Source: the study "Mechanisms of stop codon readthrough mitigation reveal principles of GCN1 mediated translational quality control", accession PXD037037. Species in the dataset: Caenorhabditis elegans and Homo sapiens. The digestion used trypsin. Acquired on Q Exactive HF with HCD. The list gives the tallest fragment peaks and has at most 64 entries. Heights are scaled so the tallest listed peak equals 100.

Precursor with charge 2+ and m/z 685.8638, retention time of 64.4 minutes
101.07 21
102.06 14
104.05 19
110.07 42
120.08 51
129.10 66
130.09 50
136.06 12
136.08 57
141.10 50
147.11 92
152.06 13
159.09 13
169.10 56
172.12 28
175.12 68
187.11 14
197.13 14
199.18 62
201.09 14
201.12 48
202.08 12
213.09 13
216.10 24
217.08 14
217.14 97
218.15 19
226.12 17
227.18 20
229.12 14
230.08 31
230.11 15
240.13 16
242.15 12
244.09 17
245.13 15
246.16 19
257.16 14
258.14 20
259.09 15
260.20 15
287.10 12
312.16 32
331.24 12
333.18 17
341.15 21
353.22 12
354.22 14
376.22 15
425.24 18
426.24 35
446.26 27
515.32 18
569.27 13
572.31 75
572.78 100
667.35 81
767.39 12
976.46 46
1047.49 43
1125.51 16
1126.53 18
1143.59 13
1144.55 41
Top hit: ILPAGDQTEIGEK
Chance of being right: 99%
Modified residues: none; Formula: C59H99N15O22; Calculated monoisotopic mass: 1369.7089 Da; Intensity explained: 36%; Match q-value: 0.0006; Taxon: Caenorhabditis elegans; Order not shown by the fragments: G5-E9, G11-E12
Interpreted peaks: 101.07 = Imm-Q | 102.06 = Imm-E | 129.10 = y(1)-H2O | 130.09 = y(1)-NH3 | 147.11 = y(1) | 199.18 = a(2) | 226.12 = internal-PAG | 227.18 = b(2) | 244.09 = internal-AGD | 258.14 = y(2)-H2O | 333.18 = y(3) | 341.15 = internal-PAGD | 446.26 = y(4) | 572.78 = y(11)²⁺ | 976.46 = y(9) | 1047.49 = y(10) | 1126.53 = y(11)-H2O | 1144.55 = y(11)